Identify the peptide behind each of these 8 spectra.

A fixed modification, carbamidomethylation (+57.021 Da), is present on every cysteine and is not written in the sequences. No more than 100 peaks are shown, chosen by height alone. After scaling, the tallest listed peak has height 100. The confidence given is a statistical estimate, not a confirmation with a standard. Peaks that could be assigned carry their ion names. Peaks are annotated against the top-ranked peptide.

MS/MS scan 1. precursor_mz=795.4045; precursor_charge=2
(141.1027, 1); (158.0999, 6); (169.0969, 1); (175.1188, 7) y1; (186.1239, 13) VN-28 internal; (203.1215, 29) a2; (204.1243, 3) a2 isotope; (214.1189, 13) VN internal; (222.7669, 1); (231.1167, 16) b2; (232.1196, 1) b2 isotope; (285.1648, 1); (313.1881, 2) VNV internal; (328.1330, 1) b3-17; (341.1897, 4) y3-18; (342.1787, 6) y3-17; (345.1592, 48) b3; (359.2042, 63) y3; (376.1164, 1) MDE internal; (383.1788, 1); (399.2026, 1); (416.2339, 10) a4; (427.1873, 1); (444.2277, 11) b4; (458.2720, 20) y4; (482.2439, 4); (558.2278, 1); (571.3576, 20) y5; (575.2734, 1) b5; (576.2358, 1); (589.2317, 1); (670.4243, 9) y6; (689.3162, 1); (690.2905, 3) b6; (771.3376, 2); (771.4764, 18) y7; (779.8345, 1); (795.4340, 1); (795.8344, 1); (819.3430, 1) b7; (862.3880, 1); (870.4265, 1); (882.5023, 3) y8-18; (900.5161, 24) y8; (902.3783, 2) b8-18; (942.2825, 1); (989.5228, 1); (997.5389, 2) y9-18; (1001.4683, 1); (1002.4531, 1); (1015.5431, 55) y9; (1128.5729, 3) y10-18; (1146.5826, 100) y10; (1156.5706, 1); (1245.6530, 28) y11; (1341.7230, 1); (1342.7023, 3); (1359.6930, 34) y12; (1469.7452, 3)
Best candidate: MVNVMDETVLVPSR (firm, 99%)
Chemical formula: C67H116N18O22S2

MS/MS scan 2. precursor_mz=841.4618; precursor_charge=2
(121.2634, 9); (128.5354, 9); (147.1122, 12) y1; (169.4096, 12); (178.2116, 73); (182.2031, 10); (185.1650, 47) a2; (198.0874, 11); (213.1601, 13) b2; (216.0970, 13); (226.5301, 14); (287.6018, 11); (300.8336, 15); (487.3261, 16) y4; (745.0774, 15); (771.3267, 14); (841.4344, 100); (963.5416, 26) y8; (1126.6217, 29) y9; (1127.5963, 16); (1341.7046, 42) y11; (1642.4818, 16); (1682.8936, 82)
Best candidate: LVQSQYFSEILNLK (good, 90%)
Chemical formula: C78H124N18O23
Protein: tRNA (cytosine(34)-C(5))-methyltransferase (LOC113494141, A0A7E5VIP3)
Location: 112-125

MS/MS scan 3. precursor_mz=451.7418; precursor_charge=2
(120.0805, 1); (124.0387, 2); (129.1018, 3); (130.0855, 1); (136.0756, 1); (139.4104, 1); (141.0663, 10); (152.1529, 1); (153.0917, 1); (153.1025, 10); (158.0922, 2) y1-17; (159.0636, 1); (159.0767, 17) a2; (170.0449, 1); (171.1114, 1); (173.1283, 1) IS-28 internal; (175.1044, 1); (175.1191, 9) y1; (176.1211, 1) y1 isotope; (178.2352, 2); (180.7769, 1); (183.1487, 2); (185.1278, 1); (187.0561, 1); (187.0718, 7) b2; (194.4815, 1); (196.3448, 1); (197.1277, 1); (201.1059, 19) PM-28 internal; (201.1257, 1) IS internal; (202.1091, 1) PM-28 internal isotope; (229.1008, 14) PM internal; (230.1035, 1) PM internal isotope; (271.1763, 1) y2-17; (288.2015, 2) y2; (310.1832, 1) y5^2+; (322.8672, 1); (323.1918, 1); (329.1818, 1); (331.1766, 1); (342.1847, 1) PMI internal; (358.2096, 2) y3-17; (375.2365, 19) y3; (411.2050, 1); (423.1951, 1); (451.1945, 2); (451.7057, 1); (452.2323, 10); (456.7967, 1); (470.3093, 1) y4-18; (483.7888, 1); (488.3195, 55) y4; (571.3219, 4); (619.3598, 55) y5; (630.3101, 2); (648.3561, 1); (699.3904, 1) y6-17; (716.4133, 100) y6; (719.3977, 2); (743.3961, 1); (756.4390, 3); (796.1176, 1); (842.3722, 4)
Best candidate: GEPMISIR (firm, 99%)
Chemical formula: C38H67N11O12S
Protein: Protein PRRC1-like isoform X1 (LOC113504899, A0A7E5WR34)
Location: 100-107

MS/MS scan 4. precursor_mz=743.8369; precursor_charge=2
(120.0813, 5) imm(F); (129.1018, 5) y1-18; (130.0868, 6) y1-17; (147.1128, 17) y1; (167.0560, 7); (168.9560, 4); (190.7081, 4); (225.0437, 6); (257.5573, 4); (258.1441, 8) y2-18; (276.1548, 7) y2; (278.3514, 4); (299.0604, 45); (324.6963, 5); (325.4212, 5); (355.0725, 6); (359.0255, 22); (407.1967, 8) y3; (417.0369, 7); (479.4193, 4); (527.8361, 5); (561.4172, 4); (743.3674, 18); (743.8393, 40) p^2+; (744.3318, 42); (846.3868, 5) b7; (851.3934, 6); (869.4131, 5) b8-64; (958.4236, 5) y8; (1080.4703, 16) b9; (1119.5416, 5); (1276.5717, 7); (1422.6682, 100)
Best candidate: DRQEGM[+15.9949]ISFMEK (good, 90%)
Chemical formula: C61H99N17O22S2

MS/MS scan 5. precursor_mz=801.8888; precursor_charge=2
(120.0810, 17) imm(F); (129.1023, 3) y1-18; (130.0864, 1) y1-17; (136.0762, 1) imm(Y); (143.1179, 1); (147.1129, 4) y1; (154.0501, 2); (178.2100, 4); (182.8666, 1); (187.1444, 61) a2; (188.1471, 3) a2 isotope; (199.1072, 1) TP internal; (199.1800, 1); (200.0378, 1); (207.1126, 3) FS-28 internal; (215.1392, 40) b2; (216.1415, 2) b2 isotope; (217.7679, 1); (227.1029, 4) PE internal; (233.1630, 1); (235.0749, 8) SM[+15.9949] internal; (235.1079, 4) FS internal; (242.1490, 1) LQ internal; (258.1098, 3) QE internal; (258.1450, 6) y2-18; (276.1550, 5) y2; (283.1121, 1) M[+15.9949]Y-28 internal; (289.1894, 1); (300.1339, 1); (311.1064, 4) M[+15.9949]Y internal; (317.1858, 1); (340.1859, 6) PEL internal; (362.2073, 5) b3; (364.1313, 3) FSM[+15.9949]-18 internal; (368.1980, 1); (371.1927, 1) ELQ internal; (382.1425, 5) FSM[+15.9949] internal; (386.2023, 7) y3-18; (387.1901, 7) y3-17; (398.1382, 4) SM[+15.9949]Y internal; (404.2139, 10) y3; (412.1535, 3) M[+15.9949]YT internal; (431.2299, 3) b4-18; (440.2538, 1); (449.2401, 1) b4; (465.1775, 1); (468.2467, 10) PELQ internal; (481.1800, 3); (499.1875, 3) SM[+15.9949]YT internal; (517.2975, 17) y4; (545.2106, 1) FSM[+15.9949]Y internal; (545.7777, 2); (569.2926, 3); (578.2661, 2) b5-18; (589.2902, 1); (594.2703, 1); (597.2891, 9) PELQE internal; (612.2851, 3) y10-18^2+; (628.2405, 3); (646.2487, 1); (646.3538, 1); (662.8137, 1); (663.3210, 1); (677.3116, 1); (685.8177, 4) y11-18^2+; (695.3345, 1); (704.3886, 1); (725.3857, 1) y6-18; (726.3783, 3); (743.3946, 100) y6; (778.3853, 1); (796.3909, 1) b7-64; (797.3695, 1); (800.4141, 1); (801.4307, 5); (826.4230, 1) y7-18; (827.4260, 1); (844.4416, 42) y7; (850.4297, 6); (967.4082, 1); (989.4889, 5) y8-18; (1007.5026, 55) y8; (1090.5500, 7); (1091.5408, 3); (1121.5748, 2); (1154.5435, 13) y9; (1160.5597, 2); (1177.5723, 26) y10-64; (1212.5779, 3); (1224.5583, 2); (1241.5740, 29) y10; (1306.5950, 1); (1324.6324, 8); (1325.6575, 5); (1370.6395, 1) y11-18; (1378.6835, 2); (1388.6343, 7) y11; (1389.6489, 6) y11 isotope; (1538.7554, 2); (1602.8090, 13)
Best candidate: TLFSM[+15.9949]YTPELQEK (firm, 99%)
Chemical formula: C72H111N15O24S
Protein: Isochorismatase domain-containing protein 1-like isoform X1 (LOC113504084, A0A7E5WNS2)
Location: 85-97

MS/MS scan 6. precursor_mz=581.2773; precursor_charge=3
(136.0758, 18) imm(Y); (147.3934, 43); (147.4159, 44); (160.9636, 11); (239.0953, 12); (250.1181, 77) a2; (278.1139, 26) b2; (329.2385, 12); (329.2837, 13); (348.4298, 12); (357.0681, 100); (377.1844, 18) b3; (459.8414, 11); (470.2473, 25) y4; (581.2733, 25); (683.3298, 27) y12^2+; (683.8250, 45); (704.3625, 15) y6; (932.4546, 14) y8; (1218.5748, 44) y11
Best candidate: NYVFGQTNNPHHTGR (good, 90%)
Chemical formula: C75H108N26O23
Protein: Fatty-acid amide hydrolase 2 isoform X1 (LOC113503701, A0A7E5WLE5)
Location: 207-221

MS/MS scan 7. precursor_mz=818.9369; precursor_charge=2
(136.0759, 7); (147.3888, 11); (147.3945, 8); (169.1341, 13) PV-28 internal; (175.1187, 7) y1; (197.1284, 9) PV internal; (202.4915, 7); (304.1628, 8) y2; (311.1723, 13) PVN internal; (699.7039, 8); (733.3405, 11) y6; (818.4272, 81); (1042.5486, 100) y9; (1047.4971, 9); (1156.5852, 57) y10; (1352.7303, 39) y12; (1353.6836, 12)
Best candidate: VGQPVNPLVNLSDER (good, 90%)
Chemical formula: C70H117N21O24
Protein: Protein KRI1 homolog (LOC113501963, A0A7E5WEH8)
Location: 751-765

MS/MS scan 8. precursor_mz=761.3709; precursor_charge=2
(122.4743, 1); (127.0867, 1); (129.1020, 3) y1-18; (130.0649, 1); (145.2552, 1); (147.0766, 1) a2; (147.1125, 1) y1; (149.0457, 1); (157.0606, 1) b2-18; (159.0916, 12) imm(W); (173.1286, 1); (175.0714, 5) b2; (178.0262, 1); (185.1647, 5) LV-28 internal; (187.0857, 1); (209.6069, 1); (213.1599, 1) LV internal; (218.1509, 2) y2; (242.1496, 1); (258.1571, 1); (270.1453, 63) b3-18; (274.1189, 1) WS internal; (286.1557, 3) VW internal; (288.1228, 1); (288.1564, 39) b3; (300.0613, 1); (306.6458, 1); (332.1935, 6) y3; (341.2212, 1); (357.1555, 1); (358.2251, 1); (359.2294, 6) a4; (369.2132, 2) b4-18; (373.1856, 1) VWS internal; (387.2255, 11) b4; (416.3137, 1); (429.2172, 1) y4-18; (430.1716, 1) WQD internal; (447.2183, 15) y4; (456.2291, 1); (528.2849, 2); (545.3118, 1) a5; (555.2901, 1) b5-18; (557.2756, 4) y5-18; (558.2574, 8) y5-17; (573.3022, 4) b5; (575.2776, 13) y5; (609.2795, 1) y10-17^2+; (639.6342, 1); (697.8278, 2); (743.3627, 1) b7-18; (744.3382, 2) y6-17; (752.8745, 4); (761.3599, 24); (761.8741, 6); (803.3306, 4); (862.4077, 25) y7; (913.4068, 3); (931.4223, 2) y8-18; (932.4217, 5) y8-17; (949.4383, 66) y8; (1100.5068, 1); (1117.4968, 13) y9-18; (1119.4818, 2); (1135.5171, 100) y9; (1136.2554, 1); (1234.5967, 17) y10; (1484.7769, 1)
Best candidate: SSLVWSTWQDNAK (firm, 99%)
Chemical formula: C68H100N18O22
Protein: Ubiquinone biosynthesis monooxygenase COQ6, mitochondrial (LOC113499099, A0A7E5W401)
Location: 275-287

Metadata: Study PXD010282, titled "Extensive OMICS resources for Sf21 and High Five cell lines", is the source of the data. The study covers Spodoptera frugiperda and Trichoplusia ni. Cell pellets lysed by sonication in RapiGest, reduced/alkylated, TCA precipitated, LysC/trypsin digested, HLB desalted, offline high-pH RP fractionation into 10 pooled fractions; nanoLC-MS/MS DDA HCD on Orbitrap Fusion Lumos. The protein sample was treated with trypsin for digestion. These are deconvoluted peaks, so an ion of higher charge, the precursor included, can appear at its 1+ m/z.